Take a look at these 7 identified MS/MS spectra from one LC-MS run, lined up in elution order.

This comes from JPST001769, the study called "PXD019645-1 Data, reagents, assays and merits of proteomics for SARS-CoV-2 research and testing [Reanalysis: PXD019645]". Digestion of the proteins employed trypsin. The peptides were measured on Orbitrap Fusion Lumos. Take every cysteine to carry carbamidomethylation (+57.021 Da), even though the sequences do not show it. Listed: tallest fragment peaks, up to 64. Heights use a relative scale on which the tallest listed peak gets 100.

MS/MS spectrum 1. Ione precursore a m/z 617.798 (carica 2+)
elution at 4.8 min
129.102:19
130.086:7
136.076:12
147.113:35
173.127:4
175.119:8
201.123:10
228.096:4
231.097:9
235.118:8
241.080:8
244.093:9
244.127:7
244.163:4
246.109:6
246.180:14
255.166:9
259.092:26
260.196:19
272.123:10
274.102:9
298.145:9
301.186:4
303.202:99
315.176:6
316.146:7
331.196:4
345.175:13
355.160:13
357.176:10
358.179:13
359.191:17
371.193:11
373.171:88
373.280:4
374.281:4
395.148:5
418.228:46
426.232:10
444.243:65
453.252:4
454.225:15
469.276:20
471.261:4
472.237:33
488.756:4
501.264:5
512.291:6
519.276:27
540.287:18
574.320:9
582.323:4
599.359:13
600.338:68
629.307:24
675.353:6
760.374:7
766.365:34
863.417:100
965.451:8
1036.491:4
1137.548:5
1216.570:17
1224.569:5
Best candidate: EELPHCPAGPK (near certain)
Neutral mass: 1233.581 Da
Stretches of unproven order: P7-A8
Ion assignments:
129.102:19 <y1-H2O>
130.086:7 <y1-NH3>
136.076:12 <unknown>
147.113:35 <y1>
173.127:4 <unknown>
175.119:8 <unknown>
201.123:10 <unknown>
228.096:4 <unknown>
231.097:9 <a2>
235.118:8 <unknown>
241.080:8 <b2-H2O>
244.093:9 <unknown>
244.127:7 <unknown>
244.163:4 <y2>
246.109:6 <unknown>
246.180:14 <unknown>
255.166:9 <unknown>
259.092:26 <b2>
260.196:19 <unknown>
272.123:10 <unknown>
274.102:9 <unknown>
298.145:9 <unknown>
301.186:4 <y3>
303.202:99 <unknown>
315.176:6 <unknown>
316.146:7 <unknown>
331.196:4 <unknown>
345.175:13 <unknown>
355.160:13 <unknown>
357.176:10 <unknown>
358.179:13 <unknown>
359.191:17 <unknown>
371.193:11 <unknown>
373.171:88 <unknown>
373.280:4 <unknown>
374.281:4 <unknown>
395.148:5 <internal-PHC>
418.228:46 <unknown>
426.232:10 <unknown>
444.243:65 <unknown>
453.252:4 <unknown>
454.225:15 <unknown>
469.276:20 <y5>
471.261:4 <unknown>
472.237:33 <unknown>
488.756:4 <y9 2+>
501.264:5 <unknown>
512.291:6 <unknown>
519.276:27 <unknown>
540.287:18 <unknown>
574.320:9 <unknown>
582.323:4 <unknown>
599.359:13 <unknown>
600.338:68 <unknown>
629.307:24 <y6>
675.353:6 <unknown>
760.374:7 <unknown>
766.365:34 <y7>
863.417:100 <y8>
965.451:8 <unknown>
1036.491:4 <unknown>
1137.548:5 <unknown>
1216.570:17 <unknown>
1224.569:5 <unknown>

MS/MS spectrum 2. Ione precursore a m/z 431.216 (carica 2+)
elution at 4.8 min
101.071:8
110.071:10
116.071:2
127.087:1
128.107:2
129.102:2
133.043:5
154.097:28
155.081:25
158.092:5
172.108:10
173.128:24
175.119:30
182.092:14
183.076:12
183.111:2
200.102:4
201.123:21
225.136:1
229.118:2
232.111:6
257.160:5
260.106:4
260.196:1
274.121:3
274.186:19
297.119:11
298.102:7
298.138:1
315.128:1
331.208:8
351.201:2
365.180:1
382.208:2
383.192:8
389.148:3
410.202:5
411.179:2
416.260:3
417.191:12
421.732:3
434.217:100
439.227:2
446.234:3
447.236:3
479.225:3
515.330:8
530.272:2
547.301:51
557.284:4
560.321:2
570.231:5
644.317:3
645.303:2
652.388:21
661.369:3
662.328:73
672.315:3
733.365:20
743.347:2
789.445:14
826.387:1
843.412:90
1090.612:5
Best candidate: QADICVR (near certain)
Neutral mass: 860.417 Da
Stretches of unproven order: none
Ion assignments:
101.071:8 <a1>
110.071:10 <unknown>
116.071:2 <unknown>
127.087:1 <unknown>
128.107:2 <unknown>
129.102:2 <unknown>
133.043:5 <Imm-C(cam)>
154.097:28 <unknown>
155.081:25 <unknown>
158.092:5 <y1-NH3>
172.108:10 <a2>
173.128:24 <unknown>
175.119:30 <y1>
182.092:14 <b2-H2O>
183.076:12 <b2-NH3>
183.111:2 <unknown>
200.102:4 <b2>
201.123:21 <internal-DI-CO>
225.136:1 <unknown>
229.118:2 <internal-DI>
232.111:6 <internal-CV-CO>
257.160:5 <y2-NH3>
260.106:4 <internal-CV>
260.196:1 <unknown>
274.121:3 <internal-IC>
274.186:19 <y2>
297.119:11 <b3-H2O>
298.102:7 <b3-NH3>
298.138:1 <unknown>
315.128:1 <b3>
331.208:8 <unknown>
351.201:2 <unknown>
365.180:1 <unknown>
382.208:2 <unknown>
383.192:8 <unknown>
389.148:3 <internal-DIC>
410.202:5 <b4-H2O>
411.179:2 <unknown>
416.260:3 <unknown>
417.191:12 <y3-NH3>
421.732:3 <unknown>
434.217:100 <y3>
439.227:2 <unknown>
446.234:3 <unknown>
447.236:3 <unknown>
479.225:3 <unknown>
515.330:8 <unknown>
530.272:2 <y4-NH3>
547.301:51 <y4>
557.284:4 <unknown>
560.321:2 <unknown>
570.231:5 <b5-H2O>
644.317:3 <y5-H2O>
645.303:2 <y5-NH3>
652.388:21 <unknown>
661.369:3 <unknown>
662.328:73 <y5>
672.315:3 <unknown>
733.365:20 <y6>
743.347:2 <unknown>
789.445:14 <unknown>
826.387:1 <unknown>
843.412:90 <unknown>
1090.612:5 <unknown>

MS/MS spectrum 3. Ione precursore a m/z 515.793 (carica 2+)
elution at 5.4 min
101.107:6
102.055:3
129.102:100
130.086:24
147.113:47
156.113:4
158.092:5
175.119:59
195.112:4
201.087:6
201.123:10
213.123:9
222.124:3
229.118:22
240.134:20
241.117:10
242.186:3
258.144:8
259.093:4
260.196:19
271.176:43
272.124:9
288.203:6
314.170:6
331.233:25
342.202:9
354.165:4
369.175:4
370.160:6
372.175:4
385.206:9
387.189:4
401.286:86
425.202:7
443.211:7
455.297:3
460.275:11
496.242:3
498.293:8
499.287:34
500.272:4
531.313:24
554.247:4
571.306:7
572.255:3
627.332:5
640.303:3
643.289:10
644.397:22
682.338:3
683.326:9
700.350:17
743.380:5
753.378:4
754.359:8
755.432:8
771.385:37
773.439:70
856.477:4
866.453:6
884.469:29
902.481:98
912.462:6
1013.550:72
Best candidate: KEELAEALK (near certain)
Neutral mass: 1029.571 Da
Stretches of unproven order: none
Ion assignments:
101.107:6 <a1>
102.055:3 <Imm-E>
129.102:100 <y1-H2O>
130.086:24 <y1-NH3>
147.113:47 <y1>
156.113:4 <unknown>
158.092:5 <unknown>
175.119:59 <unknown>
195.112:4 <unknown>
201.087:6 <internal-AE>
201.123:10 <unknown>
213.123:9 <unknown>
222.124:3 <unknown>
229.118:22 <unknown>
240.134:20 <b2-H2O>
241.117:10 <b2-NH3>
242.186:3 <y2-H2O>
258.144:8 <b2>
259.093:4 <internal-EE>
260.196:19 <y2>
271.176:43 <unknown>
272.124:9 <internal-AEA>
288.203:6 <unknown>
314.170:6 <internal-ELA>
331.233:25 <y3>
342.202:9 <unknown>
354.165:4 <internal-EEL-H2O>
369.175:4 <b3-H2O>
370.160:6 <b3-NH3>
372.175:4 <internal-EEL>
385.206:9 <internal-LAEA>
387.189:4 <b3>
401.286:86 <unknown>
425.202:7 <unknown>
443.211:7 <internal-EELA>
455.297:3 <unknown>
460.275:11 <y4>
496.242:3 <unknown>
498.293:8 <unknown>
499.287:34 <unknown>
500.272:4 <b4>
531.313:24 <y5>
554.247:4 <unknown>
571.306:7 <b5>
572.255:3 <unknown>
627.332:5 <unknown>
640.303:3 <unknown>
643.289:10 <unknown>
644.397:22 <y6>
682.338:3 <b6-H2O>
683.326:9 <b6-NH3>
700.350:17 <b6>
743.380:5 <unknown>
753.378:4 <b7-H2O>
754.359:8 <b7-NH3>
755.432:8 <y7-H2O>
771.385:37 <b7>
773.439:70 <y7>
856.477:4 <a8>
866.453:6 <b8-H2O>
884.469:29 <b8>
902.481:98 <y8>
912.462:6 <unknown>
1013.550:72 <unknown>

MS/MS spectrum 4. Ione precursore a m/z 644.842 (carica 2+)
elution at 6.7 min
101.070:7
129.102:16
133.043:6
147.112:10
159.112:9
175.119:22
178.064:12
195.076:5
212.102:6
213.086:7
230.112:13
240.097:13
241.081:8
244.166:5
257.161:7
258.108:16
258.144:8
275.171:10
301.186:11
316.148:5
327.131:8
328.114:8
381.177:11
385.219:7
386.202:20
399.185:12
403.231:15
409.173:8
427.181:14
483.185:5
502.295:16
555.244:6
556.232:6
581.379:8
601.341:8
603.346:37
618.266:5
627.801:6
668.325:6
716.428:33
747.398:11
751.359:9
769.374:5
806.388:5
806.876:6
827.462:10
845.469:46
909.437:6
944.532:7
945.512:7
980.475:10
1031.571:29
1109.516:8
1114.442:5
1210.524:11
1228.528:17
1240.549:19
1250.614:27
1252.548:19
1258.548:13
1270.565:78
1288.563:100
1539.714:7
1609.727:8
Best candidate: QESVELTVQQK (near certain)
Neutral mass: 1287.669 Da
Stretches of unproven order: Q1-E2
Ion assignments:
101.070:7 <a1>
129.102:16 <y1-H2O>
133.043:6 <unknown>
147.112:10 <y1>
159.112:9 <unknown>
175.119:22 <unknown>
178.064:12 <unknown>
195.076:5 <unknown>
212.102:6 <unknown>
213.086:7 <unknown>
230.112:13 <a2>
240.097:13 <b2-H2O>
241.081:8 <b2-NH3>
244.166:5 <unknown>
257.161:7 <y2-H2O>
258.108:16 <b2>
258.144:8 <y2-NH3>
275.171:10 <y2>
301.186:11 <unknown>
316.148:5 <internal-ESV>
327.131:8 <b3-H2O>
328.114:8 <b3-NH3>
381.177:11 <unknown>
385.219:7 <y3-H2O>
386.202:20 <y3-NH3>
399.185:12 <unknown>
403.231:15 <y3>
409.173:8 <unknown>
427.181:14 <b4-NH3>
483.185:5 <unknown>
502.295:16 <y4>
555.244:6 <b5-H2O>
556.232:6 <b5-NH3>
581.379:8 <unknown>
601.341:8 <unknown>
603.346:37 <y5>
618.266:5 <unknown>
627.801:6 <unknown>
668.325:6 <b6-H2O>
716.428:33 <y6>
747.398:11 <unknown>
751.359:9 <unknown>
769.374:5 <b7-H2O>
806.388:5 <unknown>
806.876:6 <unknown>
827.462:10 <y7-H2O>
845.469:46 <y7>
909.437:6 <unknown>
944.532:7 <y8>
945.512:7 <unknown>
980.475:10 <unknown>
1031.571:29 <y9>
1109.516:8 <unknown>
1114.442:5 <unknown>
1210.524:11 <unknown>
1228.528:17 <unknown>
1240.549:19 <unknown>
1250.614:27 <unknown>
1252.548:19 <unknown>
1258.548:13 <unknown>
1270.565:78 <unknown>
1288.563:100 <unknown>
1539.714:7 <unknown>
1609.727:8 <unknown>

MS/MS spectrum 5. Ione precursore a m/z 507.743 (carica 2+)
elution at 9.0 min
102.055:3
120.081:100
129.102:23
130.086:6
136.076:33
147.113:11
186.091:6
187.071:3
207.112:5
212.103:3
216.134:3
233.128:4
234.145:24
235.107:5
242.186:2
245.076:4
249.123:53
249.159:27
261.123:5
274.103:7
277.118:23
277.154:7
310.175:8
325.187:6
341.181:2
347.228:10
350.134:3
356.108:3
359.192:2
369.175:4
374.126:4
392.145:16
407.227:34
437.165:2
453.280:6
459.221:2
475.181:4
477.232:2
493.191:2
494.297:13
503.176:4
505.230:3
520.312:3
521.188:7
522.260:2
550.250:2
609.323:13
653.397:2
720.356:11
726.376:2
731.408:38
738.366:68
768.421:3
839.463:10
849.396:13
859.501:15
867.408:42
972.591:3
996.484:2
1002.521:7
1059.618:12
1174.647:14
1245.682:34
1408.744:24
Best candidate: FEEDFISK (near certain)
Neutral mass: 1013.471 Da
Stretches of unproven order: none
Ion assignments:
102.055:3 <Imm-E>
120.081:100 <Imm-F>
129.102:23 <y1-H2O>
130.086:6 <y1-NH3>
136.076:33 <unknown>
147.113:11 <y1>
186.091:6 <unknown>
187.071:3 <unknown>
207.112:5 <unknown>
212.103:3 <unknown>
216.134:3 <y2-H2O>
233.128:4 <unknown>
234.145:24 <y2>
235.107:5 <unknown>
242.186:2 <unknown>
245.076:4 <internal-ED>
249.123:53 <a2>
249.159:27 <unknown>
261.123:5 <unknown>
274.103:7 <unknown>
277.118:23 <b2>
277.154:7 <unknown>
310.175:8 <unknown>
325.187:6 <unknown>
341.181:2 <unknown>
347.228:10 <y3>
350.134:3 <unknown>
356.108:3 <unknown>
359.192:2 <unknown>
369.175:4 <unknown>
374.126:4 <unknown>
392.145:16 <internal-EDF>
407.227:34 <unknown>
437.165:2 <unknown>
453.280:6 <unknown>
459.221:2 <unknown>
475.181:4 <unknown>
477.232:2 <unknown>
493.191:2 <a4>
494.297:13 <y4>
503.176:4 <b4-H2O>
505.230:3 <internal-EDFI>
520.312:3 <unknown>
521.188:7 <b4>
522.260:2 <unknown>
550.250:2 <unknown>
609.323:13 <y5>
653.397:2 <unknown>
720.356:11 <y6-H2O>
726.376:2 <unknown>
731.408:38 <unknown>
738.366:68 <y6>
768.421:3 <unknown>
839.463:10 <unknown>
849.396:13 <y7-H2O>
859.501:15 <unknown>
867.408:42 <y7>
972.591:3 <unknown>
996.484:2 <unknown>
1002.521:7 <unknown>
1059.618:12 <unknown>
1174.647:14 <unknown>
1245.682:34 <unknown>
1408.744:24 <unknown>

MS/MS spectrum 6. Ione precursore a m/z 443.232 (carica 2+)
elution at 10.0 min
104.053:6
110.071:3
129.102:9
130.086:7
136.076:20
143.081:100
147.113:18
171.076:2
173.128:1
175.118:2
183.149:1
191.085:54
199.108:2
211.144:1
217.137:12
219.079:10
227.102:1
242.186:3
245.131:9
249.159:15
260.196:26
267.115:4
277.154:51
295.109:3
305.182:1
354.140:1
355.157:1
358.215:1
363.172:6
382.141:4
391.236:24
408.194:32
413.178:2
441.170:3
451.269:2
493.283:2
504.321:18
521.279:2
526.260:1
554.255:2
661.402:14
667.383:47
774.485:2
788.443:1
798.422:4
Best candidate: SMYLMIK (near certain)
Neutral mass: 884.449 Da
Stretches of unproven order: none
Ion assignments:
104.053:6 <Imm-M>
110.071:3 <unknown>
129.102:9 <y1-H2O>
130.086:7 <y1-NH3>
136.076:20 <Imm-Y>
143.081:100 <unknown>
147.113:18 <y1>
171.076:2 <unknown>
173.128:1 <unknown>
175.118:2 <unknown>
183.149:1 <unknown>
191.085:54 <a2>
199.108:2 <unknown>
211.144:1 <unknown>
217.137:12 <internal-LM-CO>
219.079:10 <b2>
227.102:1 <unknown>
242.186:3 <y2-H2O>
245.131:9 <internal-LM>
249.159:15 <internal-YL-CO>
260.196:26 <y2>
267.115:4 <internal-MY-CO>
277.154:51 <internal-YL>
295.109:3 <internal-MY>
305.182:1 <unknown>
354.140:1 <unknown>
355.157:1 <unknown>
358.215:1 <internal-LMI>
363.172:6 <unknown>
382.141:4 <b3>
391.236:24 <y3>
408.194:32 <internal-MYL>
413.178:2 <unknown>
441.170:3 <unknown>
451.269:2 <unknown>
493.283:2 <unknown>
504.321:18 <y4>
521.279:2 <internal-YLMI>
526.260:1 <unknown>
554.255:2 <unknown>
661.402:14 <unknown>
667.383:47 <y5>
774.485:2 <unknown>
788.443:1 <unknown>
798.422:4 <y6>

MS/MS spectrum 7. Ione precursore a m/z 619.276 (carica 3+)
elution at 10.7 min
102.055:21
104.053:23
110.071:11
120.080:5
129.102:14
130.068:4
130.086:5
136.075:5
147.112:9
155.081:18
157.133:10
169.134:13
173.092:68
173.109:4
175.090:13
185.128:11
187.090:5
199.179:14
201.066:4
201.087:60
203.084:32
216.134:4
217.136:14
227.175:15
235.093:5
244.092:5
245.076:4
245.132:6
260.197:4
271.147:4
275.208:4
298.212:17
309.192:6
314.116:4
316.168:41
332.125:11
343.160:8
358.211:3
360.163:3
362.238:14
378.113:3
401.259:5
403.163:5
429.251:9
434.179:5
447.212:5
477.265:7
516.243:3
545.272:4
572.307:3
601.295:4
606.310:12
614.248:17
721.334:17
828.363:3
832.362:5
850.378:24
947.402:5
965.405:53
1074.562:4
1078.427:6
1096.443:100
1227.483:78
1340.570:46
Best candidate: AEMALLMMDEDEDSKK (near certain)
Neutral mass: 1854.806 Da
Stretches of unproven order: A1-E2
Ion assignments:
102.055:21 <Imm-E>
104.053:23 <Imm-M>
110.071:11 <unknown>
120.080:5 <unknown>
129.102:14 <y1-H2O>
130.068:4 <unknown>
130.086:5 <y1-NH3>
136.075:5 <unknown>
147.112:9 <y1>
155.081:18 <unknown>
157.133:10 <internal-AL-CO>
169.134:13 <unknown>
173.092:68 <a2>
173.109:4 <y3-NH3 2+>
175.090:13 <internal-MA-CO>
185.128:11 <internal-AL>
187.090:5 <unknown>
199.179:14 <internal-LL-CO>
201.066:4 <unknown>
201.087:60 <b2>
203.084:32 <internal-MA>
216.134:4 <internal-SK>
217.136:14 <internal-LM-CO>
227.175:15 <internal-LL>
235.093:5 <unknown>
244.092:5 <unknown>
245.076:4 <internal-DE>
245.132:6 <internal-LM>
260.197:4 <unknown>
271.147:4 <unknown>
275.208:4 <y2>
298.212:17 <internal-ALL>
309.192:6 <unknown>
314.116:4 <b3-H2O>
316.168:41 <internal-MAL>
332.125:11 <b3>
343.160:8 <unknown>
358.211:3 <unknown>
360.163:3 <unknown>
362.238:14 <y3>
378.113:3 <internal-MMD>
401.259:5 <unknown>
403.163:5 <b4>
429.251:9 <internal-MALL>
434.179:5 <unknown>
447.212:5 <unknown>
477.265:7 <y4>
516.243:3 <b5>
545.272:4 <unknown>
572.307:3 <unknown>
601.295:4 <unknown>
606.310:12 <y5>
614.248:17 <y10 2+>
721.334:17 <y6>
828.363:3 <y14 2+>
832.362:5 <y7-H2O>
850.378:24 <y7>
947.402:5 <y8-H2O>
965.405:53 <y8>
1074.562:4 <unknown>
1078.427:6 <y9-H2O>
1096.443:100 <y9>
1227.483:78 <y10>
1340.570:46 <y11>